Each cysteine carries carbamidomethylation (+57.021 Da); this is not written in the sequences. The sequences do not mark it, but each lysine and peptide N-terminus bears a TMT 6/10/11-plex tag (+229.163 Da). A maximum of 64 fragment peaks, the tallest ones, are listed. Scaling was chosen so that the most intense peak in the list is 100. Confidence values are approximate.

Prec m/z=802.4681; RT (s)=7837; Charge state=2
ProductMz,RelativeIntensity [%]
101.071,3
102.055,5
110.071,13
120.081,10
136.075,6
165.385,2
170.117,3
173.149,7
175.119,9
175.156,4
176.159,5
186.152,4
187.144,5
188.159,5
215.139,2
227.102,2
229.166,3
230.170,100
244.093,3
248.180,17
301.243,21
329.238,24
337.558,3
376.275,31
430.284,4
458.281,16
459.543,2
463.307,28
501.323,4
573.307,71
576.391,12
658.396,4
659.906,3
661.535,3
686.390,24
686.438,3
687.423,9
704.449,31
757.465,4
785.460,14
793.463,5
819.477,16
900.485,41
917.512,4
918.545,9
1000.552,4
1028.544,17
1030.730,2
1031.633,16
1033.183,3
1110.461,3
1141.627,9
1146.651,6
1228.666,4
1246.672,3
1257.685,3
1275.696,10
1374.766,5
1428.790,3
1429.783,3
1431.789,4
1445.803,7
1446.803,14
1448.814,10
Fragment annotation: 376.275 y1 +K, 463.307 y2 +S, 576.391 y3 +L, 704.449 y4 +Q, 819.477 y5 +D, 918.545 y6 +V, 1031.633 y7 +L, 1146.651 y8 +D, 1275.696 y9 +E, 329.238 b1 +V, 458.281 b2 +E, 573.307 b3 +D, 686.390 b4 +L, 785.460 b5 +V, 900.485 b6 +D, 1028.544 b7 +Q, 1141.627 b8 +L, 1228.666 b9 +S, 686.438 y4-H2O, 687.423 y4-NH3, 1257.685 y9-H2O, 301.243 a1, 430.284 a2, 658.396 a4, 757.465 a5, 1000.552 a7, 793.463 p-H2O²⁺, 244.093 int. DQ, 101.071 imm(Q), 102.055 imm(E), 230.170 whole tag
Possible peptides:
1. VEDLVDQLSK - 99%
PTMs: only the fixed ones
Matched intensity: 76%
Bonds covered: 9 of 9
Protein match: Thyroid hormone receptor interactor 11 (Trip11, B2RY51)
Observed mass: 1602.922 Da
Residues the ladder does not order: none

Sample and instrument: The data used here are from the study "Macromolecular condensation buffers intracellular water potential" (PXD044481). Species sampled: Mus musculus. Experimental condition: material: primary lung fibroblasts; tmt channels: control, hypoosmotic, hyperosmotic, low temperature, high temperature (duplicates) mixed in one run. The protease used was trypsin. Fragmentation by HCD; spectra measured on Q Exactive.